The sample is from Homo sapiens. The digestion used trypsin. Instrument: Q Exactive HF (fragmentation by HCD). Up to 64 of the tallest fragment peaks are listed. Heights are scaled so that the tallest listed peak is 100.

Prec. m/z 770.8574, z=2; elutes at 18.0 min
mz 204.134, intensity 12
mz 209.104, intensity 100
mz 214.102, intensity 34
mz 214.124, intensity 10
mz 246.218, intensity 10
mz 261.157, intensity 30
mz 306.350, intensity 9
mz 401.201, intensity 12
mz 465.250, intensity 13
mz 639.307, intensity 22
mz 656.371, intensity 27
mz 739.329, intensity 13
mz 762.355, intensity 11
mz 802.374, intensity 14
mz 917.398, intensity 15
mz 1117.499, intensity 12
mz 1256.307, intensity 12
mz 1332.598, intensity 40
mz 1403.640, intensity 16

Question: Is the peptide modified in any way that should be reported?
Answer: Yes, record lactylation on K5.

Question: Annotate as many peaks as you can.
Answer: 204.134 y2, 261.157 y3, 465.250 y5, 639.307 y7, 802.374 y8, 917.398 y9, 1117.499 y10, 1332.598 y12, 1403.640 y13, 209.104 b2, 739.329 b6, 762.355 precursor-NH3 2+

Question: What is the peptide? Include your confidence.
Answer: HASQK[+72.0211]DYSSGFGGK
How sure: 90%